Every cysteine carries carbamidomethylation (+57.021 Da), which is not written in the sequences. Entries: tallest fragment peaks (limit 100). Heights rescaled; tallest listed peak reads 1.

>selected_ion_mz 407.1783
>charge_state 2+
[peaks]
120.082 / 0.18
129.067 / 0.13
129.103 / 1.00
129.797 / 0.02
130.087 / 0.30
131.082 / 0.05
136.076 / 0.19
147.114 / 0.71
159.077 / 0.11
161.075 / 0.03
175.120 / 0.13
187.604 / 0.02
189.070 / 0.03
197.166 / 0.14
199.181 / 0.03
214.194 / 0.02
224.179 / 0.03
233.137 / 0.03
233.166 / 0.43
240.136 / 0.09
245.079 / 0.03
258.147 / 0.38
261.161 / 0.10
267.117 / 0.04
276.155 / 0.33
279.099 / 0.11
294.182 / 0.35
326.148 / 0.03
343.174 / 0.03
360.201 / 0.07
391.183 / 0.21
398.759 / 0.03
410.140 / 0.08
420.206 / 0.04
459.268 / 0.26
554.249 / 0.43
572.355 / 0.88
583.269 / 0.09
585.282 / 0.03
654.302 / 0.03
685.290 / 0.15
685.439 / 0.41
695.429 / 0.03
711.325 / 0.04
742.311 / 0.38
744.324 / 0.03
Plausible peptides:
- AGMYDEK (secure)
Modified residues: none
Calculated monoisotopic mass: 812.3375 Da
Matched intensity: 52%
Bond coverage: 6 of 6
Neutral mass: 812.342 Da
Stretches of unproven order: none
Labelled peaks: 147.114 y1, 276.155 y2, 391.183 y3, 554.249 y4, 685.290 y5, 742.311 y6, 129.067 b2, 129.103 y1-18, 130.087 y1-17, 258.147 y2-18, 410.140 int. MYD, 136.076 imm Y

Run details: The sample is from Arabidopsis thaliana. Sample conditions: strain: Col-0; genotype: wild type; material: seedlings (cotyledons); treatment: lincomycin; time: 6 days after sowing; extract: soluble protein fraction. Proteins were digested with trypsin. Run on Q Exactive.